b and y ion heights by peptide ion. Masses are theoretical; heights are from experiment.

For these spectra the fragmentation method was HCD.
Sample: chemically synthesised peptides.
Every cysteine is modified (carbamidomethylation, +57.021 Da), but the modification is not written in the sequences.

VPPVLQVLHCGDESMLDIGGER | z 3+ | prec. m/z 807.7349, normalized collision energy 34
```
* [531.289, 100%] y5
* [197.128, 82%] b2
* [1113.038, 69%] y20++
* [1278.563, 50%] y12
* [1438.594, 49%] y13
* [646.315, 47%] y6
* [1575.653, 41%] y14
* [977.472, 41%] y9
* [418.204, 40%] y4
* [175.119, 38%] y1
* [759.400, 37%] y7
* [1106.515, 33%] y10
* [1014.977, 31%] y18++
* [1143.634, 30%] b10
* [1688.737, 27%] y15
* [294.181, 26%] b3
* [788.330, 23%] y14++
* [890.440, 22%] y8
* [634.392, 18%] b6
* [1064.512, 11%] y19++
* [1221.542, 10%] y11
* [844.872, 9%] y15++
* [1161.564, 8%] y21++
* [894.406, 8%] y16++
* [361.183, 8%] y3
* [958.435, 8%] y17++
* [1787.805, 7%] y16
* [393.250, 5%] b4
* [506.334, 4%] b5
* [266.148, 3%] y5++
```

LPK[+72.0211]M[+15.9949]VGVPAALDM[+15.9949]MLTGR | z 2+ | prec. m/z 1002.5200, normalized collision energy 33
```
* [1191.586, 100%] y11
* [411.260, 37%] b3
* [1347.676, 24%] y13
* [558.296, 22%] b4
* [175.119, 22%] y1
* [1446.744, 18%] y14
* [724.348, 17%] y6
* [813.454, 15%] b7
* [714.385, 10%] b6
* [657.364, 9%] b5
* [211.144, 8%] b2
* [1290.654, 5%] y12
* [232.140, 5%] y2
* [1023.496, 4%] y9
* [512.252, 4%] y9++
* [1593.780, 4%] y15
* [839.375, 3%] y7
* [596.297, 3%] y11++
* [952.459, 3%] y8
* [446.272, 3%] y4
* [1427.727, 3%] b13
* [1793.896, 3%] y16
* [945.978, 2%] y17++
```

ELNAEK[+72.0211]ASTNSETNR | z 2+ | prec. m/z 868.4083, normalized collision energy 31
```
* [979.444, 100%] y9
* [908.407, 81%] y8
* [1179.560, 79%] y10
* [175.119, 56%] y1
* [357.177, 32%] b3
* [1308.603, 23%] y11
* [243.134, 20%] b2
* [519.252, 18%] y4
* [411.191, 15%] y7++
* [821.375, 15%] y7
* [757.373, 14%] b6
* [1379.640, 13%] y12
* [590.284, 11%] y10++
* [390.210, 11%] y3
* [720.327, 11%] y6
* [289.162, 10%] y2
* [557.257, 10%] b5
* [606.284, 9%] y5
* [428.214, 8%] b4
* [1016.490, 4%] b9
* [915.442, 3%] b8
* [828.410, 3%] b7
* [1346.607, 1%] b12
```

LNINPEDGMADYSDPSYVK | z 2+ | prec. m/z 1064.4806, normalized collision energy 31
```
* [228.134, 100%] b2
* [593.329, 66%] y5
* [1673.700, 33%] y15
* [837.354, 27%] y15++
* [341.218, 22%] b3
* [455.261, 21%] b4
* [1144.516, 17%] y10
* [1332.578, 15%] y12
* [795.388, 14%] y7
* [1073.479, 12%] y9
* [1447.605, 11%] y13
* [958.452, 11%] y8
* [894.375, 8%] y16++
* [1333.573, 7%] b12
* [1055.483, 7%] b10
* [246.181, 6%] y2
* [796.384, 5%] b7
* [147.113, 5%] y1
* [681.357, 5%] b6
* [708.356, 5%] y6
* [1576.647, 4%] y14
* [1787.743, 4%] y16
* [1275.556, 3%] y11
* [496.277, 3%] y4
* [409.245, 2%] y3
* [853.405, 1%] b8
* [984.445, 1%] b9
* [1535.632, 1%] b14
* [788.827, 1%] y14++
* [537.243, 1%] y9++
* [552.314, 1%] b5
* [1170.510, 1%] b11
* [1420.605, 1%] b13
```

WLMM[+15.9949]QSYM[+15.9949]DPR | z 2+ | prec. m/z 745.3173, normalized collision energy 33
```
* [272.172, 100%] y2
* [175.119, 19%] y1
* [300.171, 10%] b2
* [912.388, 6%] y7
* [784.329, 6%] y6
* [1190.464, 4%] y9
* [1059.423, 4%] y8
* [697.297, 3%] y5
* [431.211, 3%] b3
```

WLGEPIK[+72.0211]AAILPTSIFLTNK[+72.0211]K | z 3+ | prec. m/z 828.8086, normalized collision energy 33
```
* [1220.688, 100%] y10
* [562.320, 57%] y4
* [562.322, 57%] y9++
* [822.472, 55%] y6
* [1038.562, 52%] b9
* [1151.646, 36%] b10
* [675.404, 33%] y5
* [461.272, 29%] y3
* [1022.588, 28%] y8
* [967.525, 25%] b8
* [448.747, 24%] b7++
* [610.848, 24%] y10++
* [1264.730, 20%] b11
* [1123.636, 20%] y9
* [347.229, 19%] y2
* [484.266, 18%] b8++
* [300.171, 18%] b2
* [896.488, 16%] b7
* [935.556, 14%] y7
* [696.372, 13%] b6
* [147.113, 11%] y1
* [1333.773, 10%] y11
* [519.785, 10%] b9++
* [486.235, 9%] b4
* [357.192, 3%] b3
```